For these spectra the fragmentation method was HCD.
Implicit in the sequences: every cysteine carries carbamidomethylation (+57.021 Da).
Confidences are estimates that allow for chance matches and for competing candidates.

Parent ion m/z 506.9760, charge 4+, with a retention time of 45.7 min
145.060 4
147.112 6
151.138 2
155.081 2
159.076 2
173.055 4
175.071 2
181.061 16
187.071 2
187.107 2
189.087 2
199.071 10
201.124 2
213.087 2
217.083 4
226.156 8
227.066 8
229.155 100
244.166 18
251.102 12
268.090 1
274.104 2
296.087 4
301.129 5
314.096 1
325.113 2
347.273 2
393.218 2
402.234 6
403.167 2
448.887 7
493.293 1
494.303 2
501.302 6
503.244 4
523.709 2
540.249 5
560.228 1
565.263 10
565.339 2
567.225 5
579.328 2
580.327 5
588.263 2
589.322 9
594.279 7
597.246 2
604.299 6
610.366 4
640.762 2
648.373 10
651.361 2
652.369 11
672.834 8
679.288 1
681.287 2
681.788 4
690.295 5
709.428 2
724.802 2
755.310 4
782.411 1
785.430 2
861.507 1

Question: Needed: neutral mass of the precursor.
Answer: 2023.875 Da; that is (m/z − 1.00728) times 4.

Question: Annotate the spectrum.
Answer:
- 244.166: y2
- 648.373: y6
- 565.263: y14(3+)
- 672.834: y11(2+)
- 227.066: b2-H2O
- 226.156: y2-H2O
- 594.279: y15(3+)
- 448.887: y11(3+)
- 402.234: y4
- 604.299: y10(2+)
- 501.302: y5
- 147.112: y1
- 503.244: y12(3+)
- 217.083: a2
- 785.430: y7
- 393.218: y7(2+)
- 274.104: SGE internal
- 560.228: YHCV internal
- 314.096: b3-H2O

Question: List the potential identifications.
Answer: EDSGEYHCVYHFVSAPK - 99%

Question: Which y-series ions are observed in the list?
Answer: y1, y2, y4, y5, y6, y7, y10, y11, y12, y14 and y15.

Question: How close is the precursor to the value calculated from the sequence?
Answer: From the calculated m/z, 506.9756, an error of +0.7 ppm follows.

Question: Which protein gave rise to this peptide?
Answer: Neuroplastin (NPTN, Q9Y639), residues 211 to 227.

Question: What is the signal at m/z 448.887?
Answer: At m/z 448.887: y11(3+), corresponding to the last 11 residues (HCVYHFVSAPK), charge 3+.